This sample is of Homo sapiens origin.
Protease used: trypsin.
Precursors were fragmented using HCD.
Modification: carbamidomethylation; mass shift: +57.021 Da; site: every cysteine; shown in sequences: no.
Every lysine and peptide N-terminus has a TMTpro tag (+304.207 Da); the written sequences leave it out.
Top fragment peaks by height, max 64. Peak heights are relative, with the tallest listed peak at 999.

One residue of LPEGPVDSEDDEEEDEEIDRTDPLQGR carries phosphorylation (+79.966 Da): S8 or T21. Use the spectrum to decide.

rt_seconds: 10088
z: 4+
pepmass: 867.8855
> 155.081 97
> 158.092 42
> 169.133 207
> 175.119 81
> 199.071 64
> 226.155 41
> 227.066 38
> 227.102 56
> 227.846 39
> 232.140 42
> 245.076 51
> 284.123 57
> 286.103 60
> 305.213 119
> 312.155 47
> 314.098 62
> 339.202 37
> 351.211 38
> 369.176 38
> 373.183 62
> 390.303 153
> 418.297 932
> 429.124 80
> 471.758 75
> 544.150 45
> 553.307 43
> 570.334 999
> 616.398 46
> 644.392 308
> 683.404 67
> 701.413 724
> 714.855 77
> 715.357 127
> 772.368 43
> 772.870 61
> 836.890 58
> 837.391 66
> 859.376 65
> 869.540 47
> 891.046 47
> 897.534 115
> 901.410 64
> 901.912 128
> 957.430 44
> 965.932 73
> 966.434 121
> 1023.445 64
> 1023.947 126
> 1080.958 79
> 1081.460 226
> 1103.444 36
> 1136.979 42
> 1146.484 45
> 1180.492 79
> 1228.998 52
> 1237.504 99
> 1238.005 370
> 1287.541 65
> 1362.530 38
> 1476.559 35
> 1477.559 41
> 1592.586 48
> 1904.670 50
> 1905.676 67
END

Take y(8)^2+ at 471.758, y(12)^2+ at 714.855 and y(18)^2+ at 1080.958: this evidence fits S8 and not T21. Modification site S8, peptide LPEGPVDS(+79.97)EDDEEEDEEIDRTDPLQGR.

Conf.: near certain, 99%
Ion assignments:
  175.119 y(1)
  232.140 y(2)
  570.334 y(5)
  471.758 y(8)^2+
  714.855 y(12)^2+
  772.368 y(13)^2+
  836.890 y(14)^2+
  901.410 y(15)^2+
  965.932 y(16)^2+
  1023.445 y(17)^2+
  1080.958 y(18)^2+
  418.297 b(1)
  644.392 b(3)
  701.413 b(4)
  897.534 b(6)
  158.092 y(1)-17
  553.307 y(5)-17
  1237.504 y(21)-98^2+
  683.404 b(4)-18
  390.303 a(1)
  616.398 a(3)
  869.540 a(6)
  155.081 int(GP)
  227.066 int(ED-18)
  227.102 int(PE)
  245.076 int(ED)
  284.123 int(PEG)
  312.155 int(PVD)
  339.202 int(PLQ)
  369.176 int(GPVD)
  373.183 int(DRT)
  305.213 tag ion
  715.357 y(12)^2+ M+1
  772.870 y(13)^2+ M+1
  837.391 y(14)^2+ M+1
  901.912 y(15)^2+ M+1
  966.434 y(16)^2+ M+1
  1023.947 y(17)^2+ M+1